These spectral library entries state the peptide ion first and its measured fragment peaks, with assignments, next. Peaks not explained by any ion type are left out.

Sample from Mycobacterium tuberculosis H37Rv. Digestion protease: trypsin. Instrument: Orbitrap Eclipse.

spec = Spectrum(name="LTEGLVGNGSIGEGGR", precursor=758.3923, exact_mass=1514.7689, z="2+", msms=[(903.430, 100, "y10"), (1002.497, 58, "y11"), (732.366, 21, "y8"), (1172.603, 16, "y13"), (475.227, 15, "y5"), (401.204, 15, "b4"), (846.408, 15, "y9"), (288.120, 11, "int TEG"), (289.162, 10, "y3"), (197.129, 10, "b2-H2O"), (486.293, 10, "a5"), (383.193, 9, "b4-H2O"), (1301.641, 8, "y14"), (215.139, 8, "b2"), (496.278, 8, "b5-H2O"), (300.156, 8, "int EGL"), (886.407, 8, "y10-NH3"), (514.289, 8, "b5"), (373.209, 7, "a4"), (1115.580, 7, "y12"), (187.144, 6, "a2"), (588.311, 6, "y6"), (985.474, 6, "y11-NH3"), (326.171, 5, "b3-H2O"), (675.341, 5, "y7"), (187.071, 5, "int EG"), (595.347, 4, "b6-H2O"), (175.119, 4, "y1"), (231.098, 3, "int TE"), (169.061, 3, "int EG-H2O"), (585.360, 3, "a6"), (613.359, 3, "b6"), (1155.579, 3, "y13-NH3"), (749.380, 3, "p-H2O^2+"), (418.209, 3, "y4"), (270.109, 2, "int TEG-H2O"), (357.180, 2, "int IGEG"), (399.227, 2, "int EGLV"), (213.088, 2, "int TE-H2O"), (501.749, 2, "y11^2+")])
Conf.: 99%